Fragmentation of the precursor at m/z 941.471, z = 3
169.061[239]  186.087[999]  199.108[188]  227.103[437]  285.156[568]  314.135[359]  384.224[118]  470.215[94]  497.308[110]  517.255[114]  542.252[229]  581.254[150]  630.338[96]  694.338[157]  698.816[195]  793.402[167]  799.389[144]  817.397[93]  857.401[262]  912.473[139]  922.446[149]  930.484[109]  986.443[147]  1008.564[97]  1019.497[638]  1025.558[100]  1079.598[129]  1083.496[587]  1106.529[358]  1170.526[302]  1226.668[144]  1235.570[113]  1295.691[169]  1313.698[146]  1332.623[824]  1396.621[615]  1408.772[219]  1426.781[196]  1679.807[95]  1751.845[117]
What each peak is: 169.061: b2-17, 186.087: b2, 199.108: internal PE-28, 227.103: internal PE, 285.156: b3, 314.135: internal PES, 384.224: b4, 470.215: internal NFHA, 497.308: b5, 517.255: y4-64, 542.252: y8^2, 581.254: y4, 630.338: y5-64, 694.338: y5, 698.816: y11^2, 793.402: y6-64, 857.401: y6, 922.446: y7-64, 986.443: y7, 1008.564: b9, 1019.497: y8-64, 1079.598: b10, 1083.496: y8, 1106.529: y9-64, 1170.526: y9, 1226.668: b11, 1235.570: y10-64, 1295.691: b12-18, 1313.698: b12, 1332.623: y11-64, 1396.621: y11, 1408.772: b13-18, 1426.781: b13, 1679.807: y14-64
Assignment: GQVVLLNFHAFSLPESPEYIM(ox)QMR, 0.50; or GQVVLLNFHAFSLPESPEYIMQM(ox)R, 0.50
These differ only in where the modification sits.
Measured neutral mass: 2821.391 Da

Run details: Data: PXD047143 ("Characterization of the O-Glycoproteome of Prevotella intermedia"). Taxonomy: Prevotella intermedia ATCC 25611 = DSM 20706. Protease for the digest: trypsin. For these measurements the instrument was Orbitrap Fusion Lumos.